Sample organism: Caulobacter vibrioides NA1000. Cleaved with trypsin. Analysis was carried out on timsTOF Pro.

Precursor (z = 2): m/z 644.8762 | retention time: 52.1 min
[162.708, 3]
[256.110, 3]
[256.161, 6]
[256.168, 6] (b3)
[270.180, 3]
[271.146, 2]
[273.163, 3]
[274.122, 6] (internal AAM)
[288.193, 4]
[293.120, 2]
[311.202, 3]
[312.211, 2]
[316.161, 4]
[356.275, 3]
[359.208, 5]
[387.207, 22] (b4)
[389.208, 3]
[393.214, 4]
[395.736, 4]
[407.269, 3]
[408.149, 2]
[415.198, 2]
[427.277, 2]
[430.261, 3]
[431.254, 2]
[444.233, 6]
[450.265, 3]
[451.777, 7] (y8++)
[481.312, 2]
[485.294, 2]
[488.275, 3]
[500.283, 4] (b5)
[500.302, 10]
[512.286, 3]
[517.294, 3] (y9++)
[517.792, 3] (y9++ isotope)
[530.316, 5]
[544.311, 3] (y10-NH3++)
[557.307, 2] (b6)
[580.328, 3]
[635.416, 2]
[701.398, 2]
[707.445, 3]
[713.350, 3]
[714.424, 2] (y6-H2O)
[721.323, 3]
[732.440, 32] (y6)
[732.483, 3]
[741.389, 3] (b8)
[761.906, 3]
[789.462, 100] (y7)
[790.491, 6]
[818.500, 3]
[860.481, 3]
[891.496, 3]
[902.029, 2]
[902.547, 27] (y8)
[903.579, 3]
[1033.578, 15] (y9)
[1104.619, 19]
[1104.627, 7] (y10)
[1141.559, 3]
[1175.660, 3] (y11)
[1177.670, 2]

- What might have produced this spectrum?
  IAAMLGPSFLLR, 99%

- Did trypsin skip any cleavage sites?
  Count: 0.